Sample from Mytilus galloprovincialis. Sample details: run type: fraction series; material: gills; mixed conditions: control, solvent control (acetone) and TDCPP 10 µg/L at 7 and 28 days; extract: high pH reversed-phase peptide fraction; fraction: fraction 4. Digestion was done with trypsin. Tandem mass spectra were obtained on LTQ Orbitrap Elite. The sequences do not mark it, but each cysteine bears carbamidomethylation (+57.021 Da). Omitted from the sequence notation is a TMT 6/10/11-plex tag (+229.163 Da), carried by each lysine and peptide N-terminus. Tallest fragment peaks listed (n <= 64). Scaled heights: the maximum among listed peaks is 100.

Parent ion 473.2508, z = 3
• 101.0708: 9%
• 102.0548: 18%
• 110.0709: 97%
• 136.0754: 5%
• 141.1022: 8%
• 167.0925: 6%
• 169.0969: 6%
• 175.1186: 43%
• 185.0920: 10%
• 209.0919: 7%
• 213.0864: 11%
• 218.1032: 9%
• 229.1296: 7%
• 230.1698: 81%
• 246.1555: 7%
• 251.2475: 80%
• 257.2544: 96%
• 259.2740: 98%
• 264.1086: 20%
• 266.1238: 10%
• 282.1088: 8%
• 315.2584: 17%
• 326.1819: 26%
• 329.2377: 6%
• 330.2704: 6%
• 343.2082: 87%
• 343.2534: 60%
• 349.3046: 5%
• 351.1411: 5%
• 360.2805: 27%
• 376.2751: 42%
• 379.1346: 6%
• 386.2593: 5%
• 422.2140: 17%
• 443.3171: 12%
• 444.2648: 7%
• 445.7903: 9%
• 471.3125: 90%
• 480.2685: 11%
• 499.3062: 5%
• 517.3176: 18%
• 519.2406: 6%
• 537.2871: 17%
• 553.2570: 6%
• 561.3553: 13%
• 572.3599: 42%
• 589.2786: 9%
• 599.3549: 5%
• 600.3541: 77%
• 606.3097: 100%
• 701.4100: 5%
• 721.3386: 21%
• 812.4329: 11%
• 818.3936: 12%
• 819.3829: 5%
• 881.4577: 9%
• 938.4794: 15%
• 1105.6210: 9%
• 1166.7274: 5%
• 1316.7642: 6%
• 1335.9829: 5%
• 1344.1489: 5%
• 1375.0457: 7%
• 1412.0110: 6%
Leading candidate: LQEPDS[Dehydrated]GHPAR (0.90)
Mods: dehydration on S6
Chemical formula: C58[13C]4H97N18[15N]O19
Calculated monoisotopic mass: 1416.7313 Da
Intensity explained: 63%
Bonds covered: 10 of 10
Ion assignments: 175.12 y1 | 246.16 y2 | 343.21 y3 | 480.27 y4 | 537.29 y5 | 606.31 y6 | 721.34 y7 | 818.39 y8 | 343.25 b1 | 471.31 b2 | 600.35 b3 | 812.43 b5 | 881.46 b6 | 938.48 b7 | 229.13 y2-17 | 326.18 y3-17 | 589.28 y6-17 | 315.26 a1 | 443.32 a2 | 572.36 a3 | 141.10 PA-28 internal | 169.10 PA internal | 185.09 PD-28 internal | 213.09 PD internal | 264.11 S[Dehydrated]GH internal | 282.11 PDS[Dehydrated] internal | 379.13 DS[Dehydrated]GH internal | 101.07 imm Q | 102.05 imm E | 110.07 imm H | 230.17 whole tag